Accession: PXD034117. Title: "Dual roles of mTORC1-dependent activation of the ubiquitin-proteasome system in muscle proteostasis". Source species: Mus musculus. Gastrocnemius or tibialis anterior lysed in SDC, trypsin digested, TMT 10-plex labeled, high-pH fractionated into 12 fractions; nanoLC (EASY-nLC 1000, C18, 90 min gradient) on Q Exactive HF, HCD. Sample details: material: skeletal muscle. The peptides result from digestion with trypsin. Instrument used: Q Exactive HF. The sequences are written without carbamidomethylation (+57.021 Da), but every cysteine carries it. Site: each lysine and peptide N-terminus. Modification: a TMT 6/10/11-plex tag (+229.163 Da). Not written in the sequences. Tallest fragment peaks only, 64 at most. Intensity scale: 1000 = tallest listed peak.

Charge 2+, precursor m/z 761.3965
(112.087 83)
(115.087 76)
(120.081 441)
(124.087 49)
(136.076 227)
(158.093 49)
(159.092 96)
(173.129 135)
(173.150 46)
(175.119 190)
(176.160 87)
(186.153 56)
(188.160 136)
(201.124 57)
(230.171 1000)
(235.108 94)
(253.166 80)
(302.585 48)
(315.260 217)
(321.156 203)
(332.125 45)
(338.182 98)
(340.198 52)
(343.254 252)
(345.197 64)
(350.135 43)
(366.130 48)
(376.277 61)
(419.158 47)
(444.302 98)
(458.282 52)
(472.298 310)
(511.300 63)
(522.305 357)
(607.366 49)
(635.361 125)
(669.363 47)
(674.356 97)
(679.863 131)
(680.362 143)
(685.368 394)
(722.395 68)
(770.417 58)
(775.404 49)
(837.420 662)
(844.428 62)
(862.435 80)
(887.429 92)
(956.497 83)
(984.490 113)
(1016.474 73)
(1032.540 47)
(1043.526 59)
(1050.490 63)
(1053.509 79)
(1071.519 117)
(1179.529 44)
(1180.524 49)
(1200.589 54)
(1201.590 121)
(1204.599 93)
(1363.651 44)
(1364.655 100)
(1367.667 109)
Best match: LEYSDFSIRY
Conf.: 99%
Molecular formula: C68[13C]4H105N14[15N]O21
Monoisotopic mass: 1520.7714 Da
Intensity explained: 65%
Bond coverage: 8 of 9
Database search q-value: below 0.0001
Neutral mass: 1520.778 Da
Stretches of unproven order: R9-Y10
Ions assigned: {"imm(R-NH3)": 112.09, "imm(F)": 120.08, "imm(Y)": 136.08, "internal SI-CO": 173.13, "internal SI": 201.12, "intact tag": 230.17, "internal FS": 235.11, "a1": 315.26, "y2-NH3": 321.16, "internal SDF-H2O": 332.13, "y2": 338.18, "b1": 343.25, "internal SDF": 350.14, "internal YSD": 366.13, "a2": 444.30, "b2": 472.30, "a3": 607.37, "b3": 635.36, "y5": 685.37, "b4": 722.40, "b5": 837.42, "y7": 887.43, "a6": 956.50, "b6": 984.49, "a7": 1043.53, "y8": 1050.49, "b7-H2O": 1053.51, "b7": 1071.52, "y9": 1179.53, "y9 isotope": 1180.52}